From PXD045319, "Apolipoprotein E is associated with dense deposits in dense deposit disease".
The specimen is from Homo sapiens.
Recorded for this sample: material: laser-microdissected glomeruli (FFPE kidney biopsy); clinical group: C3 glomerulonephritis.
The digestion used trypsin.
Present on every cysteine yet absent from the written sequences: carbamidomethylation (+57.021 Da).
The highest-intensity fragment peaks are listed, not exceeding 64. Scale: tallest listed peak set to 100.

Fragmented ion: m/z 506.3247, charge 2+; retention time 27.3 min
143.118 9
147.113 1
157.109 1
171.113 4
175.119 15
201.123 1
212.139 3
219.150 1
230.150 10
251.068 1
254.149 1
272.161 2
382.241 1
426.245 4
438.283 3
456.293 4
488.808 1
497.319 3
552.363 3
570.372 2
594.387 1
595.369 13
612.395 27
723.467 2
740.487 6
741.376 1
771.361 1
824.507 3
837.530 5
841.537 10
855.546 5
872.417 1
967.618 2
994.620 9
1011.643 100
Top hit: GITKPAIRR
Probability: 0.99
Modifications: none
Calculated mass: 1010.6349 Da
Matched intensity: 79%
Organism: Homo sapiens
Peak assignments: a2 (143.118), y1-18 (157.109), b2 (171.113), y1 (175.119), b3-18 (254.149), b3 (272.161), b4-18 (382.241), PAIR internal (438.283), precursor-18^2 (497.319), y5-17 (595.369), y5 (612.395), y6-17 (723.467), y6 (740.487), y7-17 (824.507), b8 (837.530), y7 (841.537), precursor (1011.643)